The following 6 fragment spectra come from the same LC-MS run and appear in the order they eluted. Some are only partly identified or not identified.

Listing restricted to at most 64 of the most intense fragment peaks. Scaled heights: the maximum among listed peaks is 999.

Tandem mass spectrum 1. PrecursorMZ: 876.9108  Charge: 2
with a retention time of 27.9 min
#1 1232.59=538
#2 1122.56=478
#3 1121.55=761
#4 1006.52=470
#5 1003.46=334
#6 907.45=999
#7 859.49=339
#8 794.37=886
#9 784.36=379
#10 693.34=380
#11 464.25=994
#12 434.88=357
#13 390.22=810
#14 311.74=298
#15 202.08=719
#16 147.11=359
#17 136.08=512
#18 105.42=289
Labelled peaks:
907.45 → y8
464.25 → y4
794.37 → y7
1121.55 → y10
202.08 → b2
1232.59 → y11-NH3
136.08 → Y immonium
1006.52 → y9
147.11 → y1
Top candidate: SNSNTQDVLTNN[Deamidated]GPYK
How sure: highly likely, 85%
Lower-ranked matches: other [less likely, 15%]
Formula: C72H113N21O30
Precursor error: +6.2 ppm
Matched intensity: 63%
Taxon: Saccharomyces cerevisiae

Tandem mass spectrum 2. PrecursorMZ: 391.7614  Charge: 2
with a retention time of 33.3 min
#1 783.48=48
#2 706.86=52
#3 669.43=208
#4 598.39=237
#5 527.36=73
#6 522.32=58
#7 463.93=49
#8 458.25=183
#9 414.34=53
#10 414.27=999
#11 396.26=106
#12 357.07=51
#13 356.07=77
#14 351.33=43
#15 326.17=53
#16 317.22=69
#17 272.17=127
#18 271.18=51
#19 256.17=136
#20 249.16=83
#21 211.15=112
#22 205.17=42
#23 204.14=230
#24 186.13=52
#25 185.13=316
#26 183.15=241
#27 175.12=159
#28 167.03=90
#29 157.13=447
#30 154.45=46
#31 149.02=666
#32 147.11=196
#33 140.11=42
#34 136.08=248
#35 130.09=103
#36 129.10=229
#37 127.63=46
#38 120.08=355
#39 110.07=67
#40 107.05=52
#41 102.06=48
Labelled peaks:
414.27 → y4
157.13 → a2
185.13 → b2
183.15 → int. IP-CO
598.39 → y6
204.14 → y2
129.10 → y1-H2O
669.43 → y7
147.11 → y1
256.17 → b3
211.15 → int. IP
396.26 → y4-H2O
130.09 → y1-NH3
527.36 → y5
317.22 → y3
186.13 → y2-H2O
Top candidate: LAAIPLGK
How sure: almost certain, 99%
Formula: C37H67N9O9
Precursor error: +2.6 ppm
Matched intensity: 57%
Taxon: Saccharomyces cerevisiae
Peptide ends: one end was not made by the enzyme

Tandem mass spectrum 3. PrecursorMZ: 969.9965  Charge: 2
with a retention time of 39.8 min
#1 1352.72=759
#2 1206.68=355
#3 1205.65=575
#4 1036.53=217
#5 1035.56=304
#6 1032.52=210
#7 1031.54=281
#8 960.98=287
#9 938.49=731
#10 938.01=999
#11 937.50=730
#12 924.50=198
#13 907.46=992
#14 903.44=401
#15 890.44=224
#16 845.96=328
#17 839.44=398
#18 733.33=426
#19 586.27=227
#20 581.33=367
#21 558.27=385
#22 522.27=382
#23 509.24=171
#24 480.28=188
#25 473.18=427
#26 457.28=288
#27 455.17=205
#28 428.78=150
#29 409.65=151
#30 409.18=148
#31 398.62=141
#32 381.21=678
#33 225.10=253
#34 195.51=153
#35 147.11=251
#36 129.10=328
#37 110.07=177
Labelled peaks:
938.01 → precursor-CH4SO²⁺ 13C
907.46 → y8
1352.72 → y12
937.50 → precursor-CH4SO²⁺
381.21 → y3
1205.65 → y11
473.18 → b4
733.33 → b6
903.44 → b8
839.44 → b8-CH4SO
558.27 → a5
522.27 → b5-CH4SO
581.33 → y5
129.10 → y1-H2O
1035.56 → y9
960.98 → precursor-NH3²⁺
1031.54 → b9
225.10 → int. SH
147.11 → y1
586.27 → b5
890.44 → y8-NH3
455.17 → b4-H2O
480.28 → y4
110.07 → H immonium
409.18 → b4-CH4SO
Top candidate: M[Oxidation]TSHLFGLKPNDTVSFK via the M+1 peak
How sure: almost certain, 99%
Formula: C87H136N22O26S
Matched intensity: 77%
Taxon: Saccharomyces cerevisiae

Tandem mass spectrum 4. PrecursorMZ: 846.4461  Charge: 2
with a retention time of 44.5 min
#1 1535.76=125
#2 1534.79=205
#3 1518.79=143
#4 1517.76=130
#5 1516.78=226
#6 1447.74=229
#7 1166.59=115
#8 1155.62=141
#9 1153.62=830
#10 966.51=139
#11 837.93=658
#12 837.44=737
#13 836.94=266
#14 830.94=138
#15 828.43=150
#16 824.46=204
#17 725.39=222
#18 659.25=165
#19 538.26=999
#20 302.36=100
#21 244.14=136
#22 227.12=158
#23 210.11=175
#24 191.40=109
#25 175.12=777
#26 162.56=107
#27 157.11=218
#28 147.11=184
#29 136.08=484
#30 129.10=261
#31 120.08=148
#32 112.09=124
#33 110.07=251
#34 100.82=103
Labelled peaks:
538.26 → y4
1153.62 → b11
175.12 → y1
837.44 → precursor-NH3²⁺
136.08 → Y immonium
836.94 → precursor-H2O²⁺
1447.74 → y13
1516.78 → b14
725.39 → b7
157.11 → y1-H2O
1534.79 → y14
824.46 → b8
227.12 → b2-NH3
966.51 → y8
244.14 → b2
1517.76 → y14-NH3
112.09 → R-NH3 immonium
Top candidate: RSPALAEVTLDAYER via the M+1 peak
How sure: highly likely, 90%
Formula: C73H119N21O25
Matched intensity: 66%
Taxon: Saccharomyces cerevisiae

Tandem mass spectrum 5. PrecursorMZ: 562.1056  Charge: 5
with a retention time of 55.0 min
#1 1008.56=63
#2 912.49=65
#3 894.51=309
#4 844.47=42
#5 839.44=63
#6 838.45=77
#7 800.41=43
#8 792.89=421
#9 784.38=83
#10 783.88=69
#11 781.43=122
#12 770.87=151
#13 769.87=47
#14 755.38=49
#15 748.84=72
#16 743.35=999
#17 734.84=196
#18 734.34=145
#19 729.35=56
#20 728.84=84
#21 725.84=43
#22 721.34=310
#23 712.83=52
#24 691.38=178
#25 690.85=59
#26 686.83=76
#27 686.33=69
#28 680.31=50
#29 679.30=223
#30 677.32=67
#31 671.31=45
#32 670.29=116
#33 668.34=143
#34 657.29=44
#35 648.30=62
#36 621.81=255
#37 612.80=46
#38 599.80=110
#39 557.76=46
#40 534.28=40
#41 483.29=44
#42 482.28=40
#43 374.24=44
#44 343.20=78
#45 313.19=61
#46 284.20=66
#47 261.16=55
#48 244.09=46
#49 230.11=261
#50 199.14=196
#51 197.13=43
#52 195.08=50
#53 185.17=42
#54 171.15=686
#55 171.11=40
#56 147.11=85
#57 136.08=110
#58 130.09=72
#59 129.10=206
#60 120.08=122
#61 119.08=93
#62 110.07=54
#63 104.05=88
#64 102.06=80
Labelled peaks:
743.35 → y13-NH3²⁺
104.05 → M immonium
102.06 → E immonium
686.83 → y12-NH3²⁺
686.33 → y12-H2O²⁺
110.07 → H immonium
800.41 → y14²⁺
Top candidate: QILSHATDLVKPLAEESMEVDKVPR via the M+1 peak
How sure: less likely, 35%
Lower-ranked matches: other [more likely than not, 65%]

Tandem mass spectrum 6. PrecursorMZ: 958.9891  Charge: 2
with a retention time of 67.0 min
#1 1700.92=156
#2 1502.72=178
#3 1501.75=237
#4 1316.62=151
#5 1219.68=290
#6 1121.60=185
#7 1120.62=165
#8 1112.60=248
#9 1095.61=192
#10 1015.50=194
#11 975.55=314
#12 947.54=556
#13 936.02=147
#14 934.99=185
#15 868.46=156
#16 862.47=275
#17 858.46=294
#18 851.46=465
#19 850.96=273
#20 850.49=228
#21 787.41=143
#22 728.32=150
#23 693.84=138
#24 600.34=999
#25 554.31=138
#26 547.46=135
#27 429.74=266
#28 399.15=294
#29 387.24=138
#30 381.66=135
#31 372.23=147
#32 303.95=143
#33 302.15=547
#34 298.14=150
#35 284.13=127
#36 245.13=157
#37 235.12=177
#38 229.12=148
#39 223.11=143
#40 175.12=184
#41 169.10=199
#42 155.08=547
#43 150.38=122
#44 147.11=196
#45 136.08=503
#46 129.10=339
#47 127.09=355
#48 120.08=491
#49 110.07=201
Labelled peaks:
600.34 → y5
947.54 → y8
302.15 → b3
155.08 → b2
136.08 → Y immonium
120.08 → F immonium
127.09 → a2
129.10 → y1-H2O
1501.75 → y12
850.49 → y7
110.07 → H immonium
147.11 → y1
235.12 → int. PH
245.13 → int. PF
1316.62 → b11
229.12 → int. ID
693.84 → y11²⁺
Top candidate: GPFIDYEFPHLPNELK via the M+1 peak
How sure: almost certain, 99%
Formula: C92H130N20O25
Matched intensity: 49%
Taxon: Saccharomyces cerevisiae

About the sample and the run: Sample origin: Saccharomyces cerevisiae. Percoll-gradient purified mitochondria from YPGlyA-grown cells, guanidine lysis, acetone precipitation, tryptic digestion; Evosep One with Orbitrap Exploris 480, DDA positive mode; searches include phosphoadenosine (HKSTY) and phosphorylation variable modifications. Cleaved with trypsin. Precursor fragmentation: HCD.